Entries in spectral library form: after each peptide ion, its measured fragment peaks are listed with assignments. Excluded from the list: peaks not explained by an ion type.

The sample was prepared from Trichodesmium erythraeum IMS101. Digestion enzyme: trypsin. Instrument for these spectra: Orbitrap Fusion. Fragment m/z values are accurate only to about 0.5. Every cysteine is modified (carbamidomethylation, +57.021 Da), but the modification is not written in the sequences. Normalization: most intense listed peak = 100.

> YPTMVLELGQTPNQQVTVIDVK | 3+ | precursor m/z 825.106
<pre>
135.98,66 = imm(Y)
147.01,37 = y(1)
246.12,62 = y(2)
261.00,31 = b(2)
361.09,86 = y(3)
474.16,52 = y(4)
564.20,41 = a(5)
573.25,36 = y(5)
574.17,40 = b(5)-H2O
592.24,42 = b(5)
620.73,32 = y(11)²⁺
671.17,47 = y(12)²⁺
674.29,99 = y(6)
675.23,37 = y(6)+i
773.31,52 = y(7)
834.32,100 = b(7)
835.33,40 = b(7)+i
901.34,42 = y(8)
929.34,58 = b(8)-H2O
947.33,40 = b(8)
1012.46,30 = y(9)-NH3
1029.49,45 = y(9)
1132.43,63 = b(10)
1240.50,57 = y(11)
1241.57,36 = y(11)+i
</pre>
Conf.: 0.99